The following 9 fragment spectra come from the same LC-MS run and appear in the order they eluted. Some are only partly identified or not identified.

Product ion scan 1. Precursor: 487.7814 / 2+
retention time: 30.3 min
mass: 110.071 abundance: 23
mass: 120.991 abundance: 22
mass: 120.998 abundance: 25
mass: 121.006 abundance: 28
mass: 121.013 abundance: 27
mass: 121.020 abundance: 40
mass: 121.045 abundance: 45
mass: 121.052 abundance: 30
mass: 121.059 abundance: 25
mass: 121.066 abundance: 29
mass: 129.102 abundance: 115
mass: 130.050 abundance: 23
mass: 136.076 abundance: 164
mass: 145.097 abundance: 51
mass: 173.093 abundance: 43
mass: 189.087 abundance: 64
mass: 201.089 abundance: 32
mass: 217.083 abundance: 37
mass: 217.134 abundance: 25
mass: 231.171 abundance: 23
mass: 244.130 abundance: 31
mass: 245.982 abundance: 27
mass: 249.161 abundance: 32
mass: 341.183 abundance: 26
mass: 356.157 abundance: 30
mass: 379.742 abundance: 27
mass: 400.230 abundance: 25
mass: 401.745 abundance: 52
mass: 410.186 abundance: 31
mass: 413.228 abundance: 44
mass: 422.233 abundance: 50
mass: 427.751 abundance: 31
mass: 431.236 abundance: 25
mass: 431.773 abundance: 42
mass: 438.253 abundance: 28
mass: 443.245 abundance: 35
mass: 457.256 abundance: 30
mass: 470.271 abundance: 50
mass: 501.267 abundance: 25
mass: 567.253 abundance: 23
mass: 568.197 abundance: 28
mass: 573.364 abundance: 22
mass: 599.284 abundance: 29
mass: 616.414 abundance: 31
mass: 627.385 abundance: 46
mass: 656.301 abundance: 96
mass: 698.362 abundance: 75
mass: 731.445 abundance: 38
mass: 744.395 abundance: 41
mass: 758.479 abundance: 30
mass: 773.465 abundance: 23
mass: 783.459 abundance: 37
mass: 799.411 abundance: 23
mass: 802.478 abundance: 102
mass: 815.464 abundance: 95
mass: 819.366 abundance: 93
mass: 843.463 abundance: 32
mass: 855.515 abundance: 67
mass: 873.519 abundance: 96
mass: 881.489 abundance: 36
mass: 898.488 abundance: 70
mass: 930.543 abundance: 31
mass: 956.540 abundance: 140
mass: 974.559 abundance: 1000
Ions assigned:
* 189.087 = a2
* 217.083 = b2
* 231.171 = y2
* 379.742 = y7^2+
* 413.228 = b8-H2O^2+
* 422.233 = b8^2+
* 501.267 = b5
* 573.364 = y5
* 744.395 = b7
* 758.479 = y7
* 815.464 = a8
* 843.463 = b8
* 974.559 = p
Call: SEGKVDKVL (prob. 90%)
Mass error: +3.9 ppm
Order not fixed by the main ion series: S1-E2, G3-K4, D6-K7

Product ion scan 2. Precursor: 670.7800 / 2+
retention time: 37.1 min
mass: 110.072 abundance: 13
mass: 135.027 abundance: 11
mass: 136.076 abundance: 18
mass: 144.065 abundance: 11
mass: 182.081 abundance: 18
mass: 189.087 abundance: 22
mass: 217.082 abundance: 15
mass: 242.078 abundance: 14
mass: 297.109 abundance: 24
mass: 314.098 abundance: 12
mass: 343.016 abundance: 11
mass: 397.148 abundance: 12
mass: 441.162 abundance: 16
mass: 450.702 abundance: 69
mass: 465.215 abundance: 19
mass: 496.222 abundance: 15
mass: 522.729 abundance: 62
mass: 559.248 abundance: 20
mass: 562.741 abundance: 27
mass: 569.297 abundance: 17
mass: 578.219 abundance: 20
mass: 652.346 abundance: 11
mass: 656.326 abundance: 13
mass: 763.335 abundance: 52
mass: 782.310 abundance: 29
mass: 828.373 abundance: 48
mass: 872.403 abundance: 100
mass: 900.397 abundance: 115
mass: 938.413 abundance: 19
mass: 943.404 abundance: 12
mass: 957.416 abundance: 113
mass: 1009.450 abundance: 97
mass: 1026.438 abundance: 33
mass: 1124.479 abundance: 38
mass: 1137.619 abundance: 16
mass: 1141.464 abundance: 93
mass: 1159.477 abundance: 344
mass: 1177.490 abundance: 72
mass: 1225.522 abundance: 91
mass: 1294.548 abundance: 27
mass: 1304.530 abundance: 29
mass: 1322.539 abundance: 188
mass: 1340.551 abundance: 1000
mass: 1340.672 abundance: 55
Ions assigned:
* 110.072 = Imm-H
* 136.076 = Imm-Y
* 182.081 = y1
* 189.087 = a2
* 217.082 = b2
* 297.109 = y2
* 314.098 = b3-H2O
* 397.148 = int(HGSD)
* 441.162 = y4
* 450.702 = b8^2+
* 496.222 = y9-H2O^2+
* 522.729 = b10^2+
* 559.248 = b5
* 562.741 = y10^2+
* 578.219 = y5
* 763.335 = b7
* 782.310 = y7
* 872.403 = a8
* 900.397 = b8
* 938.413 = y8
* 957.416 = b9
* 1009.450 = y9
* 1026.438 = b10-H2O
* 1124.479 = y10
* 1141.464 = b11-H2O
* 1159.477 = b11
* 1225.522 = y11
* 1340.551 = p
Call: DTDARFGHGSDY (prob. 99%)
Mass error: +1.9 ppm
Order not fixed by the main ion series: F6-G7

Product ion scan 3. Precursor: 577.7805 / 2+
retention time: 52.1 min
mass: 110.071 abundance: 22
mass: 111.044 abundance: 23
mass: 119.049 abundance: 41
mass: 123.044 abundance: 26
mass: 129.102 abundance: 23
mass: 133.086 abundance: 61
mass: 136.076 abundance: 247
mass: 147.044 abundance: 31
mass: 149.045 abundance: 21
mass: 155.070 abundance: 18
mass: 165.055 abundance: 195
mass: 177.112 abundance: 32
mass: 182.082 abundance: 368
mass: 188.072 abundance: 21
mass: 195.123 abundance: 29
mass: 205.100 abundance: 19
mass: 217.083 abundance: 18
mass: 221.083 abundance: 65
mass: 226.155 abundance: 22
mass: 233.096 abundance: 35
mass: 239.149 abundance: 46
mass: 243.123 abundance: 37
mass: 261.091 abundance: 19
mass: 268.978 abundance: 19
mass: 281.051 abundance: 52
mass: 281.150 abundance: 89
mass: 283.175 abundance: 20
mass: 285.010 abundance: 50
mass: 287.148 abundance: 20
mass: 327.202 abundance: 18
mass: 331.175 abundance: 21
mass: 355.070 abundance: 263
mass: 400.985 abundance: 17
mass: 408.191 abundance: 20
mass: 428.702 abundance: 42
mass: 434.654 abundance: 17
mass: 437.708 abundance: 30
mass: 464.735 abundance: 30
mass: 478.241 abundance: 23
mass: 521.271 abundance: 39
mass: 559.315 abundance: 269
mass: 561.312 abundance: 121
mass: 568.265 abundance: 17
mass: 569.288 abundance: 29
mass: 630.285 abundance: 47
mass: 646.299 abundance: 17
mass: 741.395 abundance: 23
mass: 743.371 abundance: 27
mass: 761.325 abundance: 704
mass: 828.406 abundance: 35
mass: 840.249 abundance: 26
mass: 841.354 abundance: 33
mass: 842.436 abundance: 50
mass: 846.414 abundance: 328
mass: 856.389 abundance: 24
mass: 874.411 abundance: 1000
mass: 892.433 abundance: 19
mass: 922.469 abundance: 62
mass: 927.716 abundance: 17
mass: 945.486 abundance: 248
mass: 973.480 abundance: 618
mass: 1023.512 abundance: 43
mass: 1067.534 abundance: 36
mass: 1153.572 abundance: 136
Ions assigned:
* 136.076 = Imm-Y
* 182.082 = y1
* 205.100 = a2
* 233.096 = b2
* 281.150 = y2
* 428.702 = b7-H2O^2+
* 437.708 = b7^2+
* 478.241 = b8-H2O^2+
* 646.299 = b5
* 761.325 = b6
* 846.414 = a7
* 874.411 = b7
* 922.469 = y7
* 945.486 = a8
* 973.480 = b8
* 1023.512 = y8
Call: MTERQDLVY (prob. 99%)
Mass error: +2.3 ppm
Order not fixed by the main ion series: E3-Q5

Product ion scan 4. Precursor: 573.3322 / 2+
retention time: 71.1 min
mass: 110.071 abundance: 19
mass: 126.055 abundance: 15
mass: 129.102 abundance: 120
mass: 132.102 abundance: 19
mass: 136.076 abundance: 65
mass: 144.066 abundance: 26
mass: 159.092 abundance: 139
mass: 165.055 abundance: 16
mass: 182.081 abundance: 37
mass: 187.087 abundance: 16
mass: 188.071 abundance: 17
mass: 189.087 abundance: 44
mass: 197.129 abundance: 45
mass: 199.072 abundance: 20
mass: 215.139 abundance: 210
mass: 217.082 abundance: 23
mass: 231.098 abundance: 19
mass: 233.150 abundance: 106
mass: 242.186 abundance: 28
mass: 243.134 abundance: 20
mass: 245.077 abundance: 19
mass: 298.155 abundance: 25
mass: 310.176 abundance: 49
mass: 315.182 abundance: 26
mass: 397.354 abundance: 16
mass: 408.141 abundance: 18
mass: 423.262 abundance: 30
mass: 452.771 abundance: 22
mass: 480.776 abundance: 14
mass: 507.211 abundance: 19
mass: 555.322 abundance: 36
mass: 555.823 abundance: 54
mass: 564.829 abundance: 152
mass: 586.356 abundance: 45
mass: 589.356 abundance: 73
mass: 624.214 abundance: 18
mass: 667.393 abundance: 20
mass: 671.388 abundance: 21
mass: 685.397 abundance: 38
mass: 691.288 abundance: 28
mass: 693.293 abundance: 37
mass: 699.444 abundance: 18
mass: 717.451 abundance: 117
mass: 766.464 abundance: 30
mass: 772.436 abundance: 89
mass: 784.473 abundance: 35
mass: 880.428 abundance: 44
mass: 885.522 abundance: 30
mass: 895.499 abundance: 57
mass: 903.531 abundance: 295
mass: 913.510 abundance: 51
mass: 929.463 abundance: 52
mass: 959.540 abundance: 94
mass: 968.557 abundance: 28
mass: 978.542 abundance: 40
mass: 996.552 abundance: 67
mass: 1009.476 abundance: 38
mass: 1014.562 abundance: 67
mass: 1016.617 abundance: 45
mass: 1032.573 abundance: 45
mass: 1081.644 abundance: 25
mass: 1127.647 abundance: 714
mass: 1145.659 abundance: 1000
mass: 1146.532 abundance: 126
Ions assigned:
* 132.102 = y1
* 159.092 = Imm-W
* 215.139 = a2
* 233.150 = y2
* 243.134 = b2
* 589.356 = y5
* 667.393 = b5-H2O
* 685.397 = b5
* 699.444 = y6-H2O
* 717.451 = y6
* 766.464 = b6-H2O
* 784.473 = b6
* 885.522 = y7-H2O
* 895.499 = b7-H2O
* 903.531 = y7
* 913.510 = b7
* 996.552 = b8-H2O
* 1014.562 = b8
* 1016.617 = y8
* 1145.659 = p
Call: ELWKKVETL (prob. 99%)
Mass error: +0.6 ppm
Order not fixed by the main ion series: none

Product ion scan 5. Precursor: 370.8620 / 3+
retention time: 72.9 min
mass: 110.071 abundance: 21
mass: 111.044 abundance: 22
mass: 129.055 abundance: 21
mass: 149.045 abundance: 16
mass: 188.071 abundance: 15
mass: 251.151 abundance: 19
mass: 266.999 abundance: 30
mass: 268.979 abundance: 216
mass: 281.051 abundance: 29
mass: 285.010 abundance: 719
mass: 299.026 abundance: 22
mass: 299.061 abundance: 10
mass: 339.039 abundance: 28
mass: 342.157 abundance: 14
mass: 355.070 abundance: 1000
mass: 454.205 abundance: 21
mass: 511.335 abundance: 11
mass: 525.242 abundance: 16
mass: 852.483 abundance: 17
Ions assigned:
* 110.071 = Imm-H
* 342.157 = y2
* 454.205 = b4-H2O
* 525.242 = b5-H2O
* 852.483 = y7
Call: EEGRALLHW (prob. 90%)
Mass error: +2.1 ppm
Order not fixed by the main ion series: G3-L7, H8-W9

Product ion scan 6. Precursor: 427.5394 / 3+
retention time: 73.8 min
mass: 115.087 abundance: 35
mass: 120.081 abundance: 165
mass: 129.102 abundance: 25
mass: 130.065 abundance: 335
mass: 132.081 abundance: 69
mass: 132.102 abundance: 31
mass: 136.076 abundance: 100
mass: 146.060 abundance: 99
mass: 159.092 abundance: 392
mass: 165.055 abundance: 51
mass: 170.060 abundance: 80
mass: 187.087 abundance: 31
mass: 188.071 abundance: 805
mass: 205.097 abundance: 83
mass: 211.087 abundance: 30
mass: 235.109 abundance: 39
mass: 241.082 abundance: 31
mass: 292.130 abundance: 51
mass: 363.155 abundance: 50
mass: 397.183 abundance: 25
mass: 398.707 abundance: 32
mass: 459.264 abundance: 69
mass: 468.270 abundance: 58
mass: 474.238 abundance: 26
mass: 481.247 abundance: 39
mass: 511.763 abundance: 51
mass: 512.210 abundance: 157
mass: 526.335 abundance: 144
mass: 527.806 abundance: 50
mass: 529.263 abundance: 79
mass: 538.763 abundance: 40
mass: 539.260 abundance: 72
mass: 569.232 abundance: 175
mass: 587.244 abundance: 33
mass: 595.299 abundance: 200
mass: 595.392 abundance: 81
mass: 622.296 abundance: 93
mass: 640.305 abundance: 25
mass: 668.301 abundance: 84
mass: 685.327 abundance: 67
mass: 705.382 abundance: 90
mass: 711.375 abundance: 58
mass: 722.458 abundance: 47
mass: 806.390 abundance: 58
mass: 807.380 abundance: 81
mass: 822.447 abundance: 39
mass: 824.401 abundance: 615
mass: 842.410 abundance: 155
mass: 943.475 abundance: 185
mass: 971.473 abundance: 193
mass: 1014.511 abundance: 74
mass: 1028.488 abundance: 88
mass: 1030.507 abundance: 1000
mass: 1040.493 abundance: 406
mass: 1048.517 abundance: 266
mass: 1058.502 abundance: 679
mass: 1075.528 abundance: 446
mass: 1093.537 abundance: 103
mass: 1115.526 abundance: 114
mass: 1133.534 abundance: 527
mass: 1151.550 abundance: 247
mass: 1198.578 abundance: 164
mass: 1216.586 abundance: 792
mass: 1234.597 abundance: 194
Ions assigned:
* 120.081 = Imm-F
* 159.092 = Imm-W
* 187.087 = y1-H2O
* 205.097 = y1
* 241.082 = b2-H2O
* 292.130 = y2
* 397.183 = b3-H2O
* 511.763 = y8^2+
* 512.210 = b4-H2O
* 538.763 = b9^2+
* 569.232 = b5-H2O
* 587.244 = b5
* 595.299 = y4
* 668.301 = b6-H2O
* 824.401 = b7-H2O
* 842.410 = b7
* 971.473 = b8-H2O
* 1058.502 = b9-H2O
* 1151.550 = y9
Call: EERDGVRFSW (prob. 99%)
Mass error: +1.4 ppm
Order not fixed by the main ion series: R3-G5

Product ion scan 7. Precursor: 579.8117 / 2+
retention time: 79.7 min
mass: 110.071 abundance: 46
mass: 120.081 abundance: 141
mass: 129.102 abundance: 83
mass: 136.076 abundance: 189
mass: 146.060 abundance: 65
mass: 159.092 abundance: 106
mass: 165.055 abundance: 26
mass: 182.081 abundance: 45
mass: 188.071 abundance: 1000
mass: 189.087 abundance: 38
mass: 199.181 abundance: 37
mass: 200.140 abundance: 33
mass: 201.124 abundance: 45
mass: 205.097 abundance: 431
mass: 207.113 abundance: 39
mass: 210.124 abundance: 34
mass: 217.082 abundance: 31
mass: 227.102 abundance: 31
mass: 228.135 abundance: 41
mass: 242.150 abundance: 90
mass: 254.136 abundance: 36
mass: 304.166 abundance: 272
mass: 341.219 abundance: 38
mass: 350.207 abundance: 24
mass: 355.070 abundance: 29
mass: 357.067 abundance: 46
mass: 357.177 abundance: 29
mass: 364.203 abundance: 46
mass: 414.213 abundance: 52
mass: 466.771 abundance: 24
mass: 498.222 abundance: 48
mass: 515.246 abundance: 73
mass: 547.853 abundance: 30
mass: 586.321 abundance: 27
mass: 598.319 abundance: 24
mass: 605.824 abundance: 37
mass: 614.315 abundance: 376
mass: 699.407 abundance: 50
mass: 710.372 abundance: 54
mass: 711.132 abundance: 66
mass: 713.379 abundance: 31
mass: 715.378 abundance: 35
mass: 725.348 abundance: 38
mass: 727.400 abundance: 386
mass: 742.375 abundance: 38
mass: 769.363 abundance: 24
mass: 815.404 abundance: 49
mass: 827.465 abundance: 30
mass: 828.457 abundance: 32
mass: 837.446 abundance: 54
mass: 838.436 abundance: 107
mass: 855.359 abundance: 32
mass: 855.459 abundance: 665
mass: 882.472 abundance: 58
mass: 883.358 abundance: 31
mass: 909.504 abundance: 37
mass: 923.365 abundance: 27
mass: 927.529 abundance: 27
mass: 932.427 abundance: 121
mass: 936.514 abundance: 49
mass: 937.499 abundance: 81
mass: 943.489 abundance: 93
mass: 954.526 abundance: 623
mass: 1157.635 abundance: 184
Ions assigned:
* 159.092 = Imm-W
* 200.140 = int(QV-CO)
* 205.097 = y1
* 228.135 = int(QV)
* 242.150 = int(IQ)
* 304.166 = y2
* 341.219 = int(QVI)
* 357.177 = int(EQV)
* 364.203 = b6^2+
* 414.213 = y3-H2O
* 498.222 = b4-NH3
* 515.246 = b4
* 586.321 = a5
* 614.315 = b5
* 699.407 = a6
* 710.372 = b6-NH3
* 727.400 = b6
* 827.465 = a7
* 837.446 = b7-H2O
* 838.436 = b7-NH3
* 855.459 = b7
* 936.514 = b8-H2O
* 937.499 = b8-NH3
* 954.526 = b8
Call: KEEQVIQVW (prob. 99%)
Mass error: +0.7 ppm
Order not fixed by the main ion series: K1-Q4

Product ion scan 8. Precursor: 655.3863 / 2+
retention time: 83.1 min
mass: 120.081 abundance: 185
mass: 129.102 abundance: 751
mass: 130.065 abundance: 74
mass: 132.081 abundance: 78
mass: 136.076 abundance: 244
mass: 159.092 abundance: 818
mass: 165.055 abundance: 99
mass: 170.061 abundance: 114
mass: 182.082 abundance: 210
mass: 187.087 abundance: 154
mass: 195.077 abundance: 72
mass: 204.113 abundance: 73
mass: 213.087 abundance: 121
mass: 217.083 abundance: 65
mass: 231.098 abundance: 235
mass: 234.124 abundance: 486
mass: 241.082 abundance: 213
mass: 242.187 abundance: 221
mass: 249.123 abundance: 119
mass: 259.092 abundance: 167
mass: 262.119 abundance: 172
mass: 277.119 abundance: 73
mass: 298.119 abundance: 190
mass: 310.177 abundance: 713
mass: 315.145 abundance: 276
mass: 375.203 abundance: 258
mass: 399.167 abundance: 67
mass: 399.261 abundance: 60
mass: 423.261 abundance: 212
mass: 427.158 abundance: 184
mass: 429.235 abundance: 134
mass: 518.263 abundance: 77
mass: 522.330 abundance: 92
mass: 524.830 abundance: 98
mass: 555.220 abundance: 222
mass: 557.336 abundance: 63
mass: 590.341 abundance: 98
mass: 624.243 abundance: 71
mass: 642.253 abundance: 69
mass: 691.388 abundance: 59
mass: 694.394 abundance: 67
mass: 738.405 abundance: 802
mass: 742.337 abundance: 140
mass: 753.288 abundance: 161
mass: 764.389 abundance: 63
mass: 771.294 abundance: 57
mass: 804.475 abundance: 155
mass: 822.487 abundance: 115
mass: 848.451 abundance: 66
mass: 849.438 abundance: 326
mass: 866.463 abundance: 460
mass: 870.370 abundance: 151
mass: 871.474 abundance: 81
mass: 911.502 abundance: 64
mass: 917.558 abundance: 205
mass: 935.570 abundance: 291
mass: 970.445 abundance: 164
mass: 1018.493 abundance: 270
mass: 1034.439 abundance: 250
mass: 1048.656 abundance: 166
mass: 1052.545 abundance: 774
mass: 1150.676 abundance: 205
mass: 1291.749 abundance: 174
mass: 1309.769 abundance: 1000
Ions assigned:
* 120.081 = Imm-F
* 234.124 = a2
* 262.119 = b2
* 375.203 = b3
* 399.261 = y4
* 524.830 = y10^2+
* 557.336 = y6
* 694.394 = y7
* 804.475 = y8-H2O
* 822.487 = y8
* 911.502 = b8
* 917.558 = y9-H2O
* 935.570 = y9
* 1048.656 = y10
* 1309.769 = p
Call: NFILKHTGPGIL (prob. 50%); or NFILKHTGPGLL (prob. 50%)
The I/L forms fit the peaks equally well.
Probably co-isolated: EEWQSEVLKY (2+), giving y1 182.082, b2 259.092, y2 310.177, y3 423.261, y4 522.330, y6 738.405, y7 866.463, y8 1052.545

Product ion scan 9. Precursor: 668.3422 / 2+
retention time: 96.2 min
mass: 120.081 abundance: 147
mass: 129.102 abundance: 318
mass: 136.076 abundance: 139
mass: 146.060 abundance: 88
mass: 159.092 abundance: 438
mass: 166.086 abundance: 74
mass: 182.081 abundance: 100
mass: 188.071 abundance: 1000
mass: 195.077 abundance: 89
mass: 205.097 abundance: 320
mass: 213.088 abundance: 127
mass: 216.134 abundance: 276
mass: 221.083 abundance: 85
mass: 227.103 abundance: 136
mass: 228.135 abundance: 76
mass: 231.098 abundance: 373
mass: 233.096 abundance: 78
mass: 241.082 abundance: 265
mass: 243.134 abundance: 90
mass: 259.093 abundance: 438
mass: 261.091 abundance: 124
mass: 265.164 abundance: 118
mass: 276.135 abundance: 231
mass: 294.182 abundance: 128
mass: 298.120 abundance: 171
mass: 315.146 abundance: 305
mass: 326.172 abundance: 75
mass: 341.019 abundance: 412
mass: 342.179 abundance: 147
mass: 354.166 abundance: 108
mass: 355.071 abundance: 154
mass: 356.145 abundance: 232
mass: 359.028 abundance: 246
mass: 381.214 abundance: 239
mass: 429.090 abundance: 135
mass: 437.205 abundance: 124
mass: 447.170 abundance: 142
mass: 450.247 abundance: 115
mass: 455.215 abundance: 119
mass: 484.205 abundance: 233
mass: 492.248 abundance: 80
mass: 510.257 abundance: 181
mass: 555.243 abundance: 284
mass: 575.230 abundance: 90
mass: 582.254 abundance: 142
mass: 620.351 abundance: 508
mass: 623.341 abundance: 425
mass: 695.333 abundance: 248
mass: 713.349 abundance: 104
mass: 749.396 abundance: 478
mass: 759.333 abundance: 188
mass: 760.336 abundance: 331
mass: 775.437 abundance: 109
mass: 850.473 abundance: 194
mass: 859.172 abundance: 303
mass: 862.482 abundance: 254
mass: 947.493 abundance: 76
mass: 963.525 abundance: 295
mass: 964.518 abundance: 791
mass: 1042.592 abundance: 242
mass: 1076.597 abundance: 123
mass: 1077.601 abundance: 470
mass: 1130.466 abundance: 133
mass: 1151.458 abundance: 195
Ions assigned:
* 120.081 = Imm-F
* 166.086 = y1
* 231.098 = a2
* 241.082 = b2-H2O
* 259.093 = b2
* 294.182 = y2
* 342.179 = int(INN)
* 354.166 = b3-H2O
* 381.214 = y3
* 492.248 = y4-H2O
* 510.257 = y4
* 582.254 = b5-H2O
* 623.341 = y5
* 695.333 = b6-H2O
* 713.349 = b6
* 850.473 = y7
* 947.493 = y8-NH3
* 964.518 = y8
* 1077.601 = y9
Call: EEINNILESKF (prob. 99%)
Mass error: -1.5 ppm
Order not fixed by the main ion series: N5-I6
Probably co-isolated: EELTLEGIRQF (2+), giving y3 450.247, y5 620.351, y6 749.396, y7 862.482, y8 963.525

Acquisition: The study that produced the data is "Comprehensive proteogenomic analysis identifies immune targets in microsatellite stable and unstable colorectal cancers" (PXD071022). Organism(s): Homo sapiens. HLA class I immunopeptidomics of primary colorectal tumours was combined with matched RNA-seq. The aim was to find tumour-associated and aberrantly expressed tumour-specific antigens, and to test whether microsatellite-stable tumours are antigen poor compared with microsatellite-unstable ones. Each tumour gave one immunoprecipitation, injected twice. Recorded for this sample: material: primary tumor tissue (colon); clinical group: colorectal signet ring cell carcinoma; extract: HLA class I peptides (W6/32 immunoprecipitation). A protease was not used on the sample before the peptides were measured. Spectrometer: Orbitrap Ascend.